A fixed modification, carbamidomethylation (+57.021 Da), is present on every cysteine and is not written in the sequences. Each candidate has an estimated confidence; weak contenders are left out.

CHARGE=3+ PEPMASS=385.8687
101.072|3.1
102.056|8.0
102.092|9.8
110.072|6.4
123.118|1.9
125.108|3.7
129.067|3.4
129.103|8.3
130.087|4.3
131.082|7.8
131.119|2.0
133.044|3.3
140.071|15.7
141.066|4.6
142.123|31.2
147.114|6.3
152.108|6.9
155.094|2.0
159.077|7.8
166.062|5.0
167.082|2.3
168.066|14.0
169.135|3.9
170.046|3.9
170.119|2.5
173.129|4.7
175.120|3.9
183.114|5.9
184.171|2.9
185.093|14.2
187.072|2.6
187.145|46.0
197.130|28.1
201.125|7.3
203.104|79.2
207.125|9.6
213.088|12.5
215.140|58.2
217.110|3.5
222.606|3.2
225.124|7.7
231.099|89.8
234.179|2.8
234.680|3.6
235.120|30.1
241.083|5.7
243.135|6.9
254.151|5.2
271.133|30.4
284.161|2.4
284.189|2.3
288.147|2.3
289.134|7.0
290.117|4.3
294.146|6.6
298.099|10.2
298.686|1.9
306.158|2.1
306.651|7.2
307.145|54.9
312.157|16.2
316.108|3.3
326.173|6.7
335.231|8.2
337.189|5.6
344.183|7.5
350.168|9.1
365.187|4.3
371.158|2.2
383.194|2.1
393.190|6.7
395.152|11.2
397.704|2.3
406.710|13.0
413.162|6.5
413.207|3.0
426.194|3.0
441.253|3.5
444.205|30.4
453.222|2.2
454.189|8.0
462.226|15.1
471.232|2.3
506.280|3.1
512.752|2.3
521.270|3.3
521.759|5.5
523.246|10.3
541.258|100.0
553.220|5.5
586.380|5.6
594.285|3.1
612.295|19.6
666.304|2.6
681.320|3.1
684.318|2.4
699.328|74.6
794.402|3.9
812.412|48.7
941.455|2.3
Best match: ITQ(+0.98)LSAPHCK
Estimated confidence: 99%
Elemental formula: C49H82N14O16S | Bonds covered: 9 of 9 | From protein: 2-aminomuconic semialdehyde dehydrogenase (ALDH8A1, Q9H2A2) | Species: Homo sapiens | Residues the ladder does not order: none
Ion assignments: 147.114 = y1, 307.145 = y2, 444.205 = y3, 222.606 = y3 2+, 541.258 = y4, 271.133 = y4 2+, 612.295 = y5, 306.651 = y5 2+, 699.328 = y6, 350.168 = y6 2+, 812.412 = y7, 406.710 = y7 2+, 941.455 = y8, 471.232 = y8 2+, 521.759 = y9 2+, 215.140 = b2, 344.183 = b3, 129.103 = y1-H2O, 130.087 = y1-NH3, 289.134 = y2-H2O, 290.117 = y2-NH3, 426.194 = y3-H2O, 523.246 = y4-H2O, 681.320 = y6-H2O, 794.402 = y7-H2O, 397.704 = y7-H2O 2+, 462.226 = y8-H2O 2+, 512.752 = y9-H2O 2+, 197.130 = b2-H2O, 326.173 = b3-H2O, 187.145 = a2, 131.082 = internal SA-CO, 141.066 = internal SA-H2O, 159.077 = internal SA, 173.129 = internal LS-CO, 183.114 = internal LS-H2O, 201.125 = internal LS, 203.104 = internal TQ(+0.98)-CO, 207.125 = internal PH-CO, 213.088 = internal TQ(+0.98)-H2O, 231.099 = internal TQ(+0.98), 235.120 = internal PH, 243.135 = internal Q(+0.98)L, 298.099 = internal HC, 306.158 = internal APH, 393.190 = internal SAPH, 395.152 = internal PHC, 110.072 = Imm-H, 133.044 = Imm-C(cam)

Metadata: In terms of species, the sample is from Homo sapiens. Experimental condition: method: Q Exactive, LC-MS/MS. For digestion, trypsin was used. Peptides were fragmented with HCD.